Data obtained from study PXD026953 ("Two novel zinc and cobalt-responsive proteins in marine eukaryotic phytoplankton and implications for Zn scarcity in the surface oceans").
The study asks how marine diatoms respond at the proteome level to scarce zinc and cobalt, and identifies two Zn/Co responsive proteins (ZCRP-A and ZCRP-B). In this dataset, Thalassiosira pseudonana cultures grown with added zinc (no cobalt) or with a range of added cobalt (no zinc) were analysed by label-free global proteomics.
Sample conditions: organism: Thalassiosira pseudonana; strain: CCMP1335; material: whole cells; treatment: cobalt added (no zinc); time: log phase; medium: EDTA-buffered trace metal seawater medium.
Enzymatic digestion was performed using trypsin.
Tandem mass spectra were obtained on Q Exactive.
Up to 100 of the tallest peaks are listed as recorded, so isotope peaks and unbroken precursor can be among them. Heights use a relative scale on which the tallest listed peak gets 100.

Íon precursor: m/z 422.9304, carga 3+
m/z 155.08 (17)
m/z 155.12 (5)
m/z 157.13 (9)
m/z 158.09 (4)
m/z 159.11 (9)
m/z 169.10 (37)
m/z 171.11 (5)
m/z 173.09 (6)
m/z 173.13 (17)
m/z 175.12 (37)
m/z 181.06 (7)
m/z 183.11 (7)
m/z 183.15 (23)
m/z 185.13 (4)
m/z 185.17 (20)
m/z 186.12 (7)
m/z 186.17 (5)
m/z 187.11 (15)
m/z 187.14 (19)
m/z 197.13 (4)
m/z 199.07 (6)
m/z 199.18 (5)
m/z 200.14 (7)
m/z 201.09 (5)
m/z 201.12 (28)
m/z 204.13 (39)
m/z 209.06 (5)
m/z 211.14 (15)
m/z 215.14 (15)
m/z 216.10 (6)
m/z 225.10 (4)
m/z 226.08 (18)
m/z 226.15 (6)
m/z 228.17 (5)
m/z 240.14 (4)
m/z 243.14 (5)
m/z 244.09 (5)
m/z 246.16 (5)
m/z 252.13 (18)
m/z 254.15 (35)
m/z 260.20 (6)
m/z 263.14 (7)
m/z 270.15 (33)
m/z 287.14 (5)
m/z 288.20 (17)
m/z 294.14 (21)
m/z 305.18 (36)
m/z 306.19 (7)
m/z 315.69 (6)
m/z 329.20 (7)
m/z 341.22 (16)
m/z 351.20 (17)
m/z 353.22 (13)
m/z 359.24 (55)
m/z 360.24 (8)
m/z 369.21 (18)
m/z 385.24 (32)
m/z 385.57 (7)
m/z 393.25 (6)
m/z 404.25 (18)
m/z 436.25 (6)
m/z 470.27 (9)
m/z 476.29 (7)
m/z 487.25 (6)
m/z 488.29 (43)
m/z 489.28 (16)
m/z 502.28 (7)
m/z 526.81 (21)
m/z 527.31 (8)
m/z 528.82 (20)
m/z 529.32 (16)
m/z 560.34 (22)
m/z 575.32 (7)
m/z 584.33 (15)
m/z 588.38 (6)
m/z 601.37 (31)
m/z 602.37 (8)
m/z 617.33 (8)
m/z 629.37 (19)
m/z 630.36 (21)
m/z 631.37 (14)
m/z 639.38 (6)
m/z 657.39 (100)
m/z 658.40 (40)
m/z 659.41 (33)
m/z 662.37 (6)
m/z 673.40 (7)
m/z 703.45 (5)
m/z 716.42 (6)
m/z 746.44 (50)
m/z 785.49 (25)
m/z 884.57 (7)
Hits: {"LPATVKPGVVTGK": "high, 99%"}
Mass error: -1.1 ppm
Matched intensity: 38%
Bonds covered: 8 of 12
Measured neutral mass: 1265.769 Da
Peak annotations:
  183.15 a2
  186.12 y2-H2O
  187.11 y2-NH3
  204.13 y2
  211.14 b2
  252.13 int PAT-H2O
  254.15 int PGV
  270.15 int PAT
  305.18 y3
  306.19 y3 iso1
  329.20 y7++
  353.22 int PGVV
  369.21 int PATV
  385.24 y12+++
  385.57 y12+++ iso1
  393.25 y8++
  404.25 y4
  528.82 y11++
  560.34 y6
  639.38 y7-H2O
  657.39 y7
  658.40 y7 iso1
  785.49 y8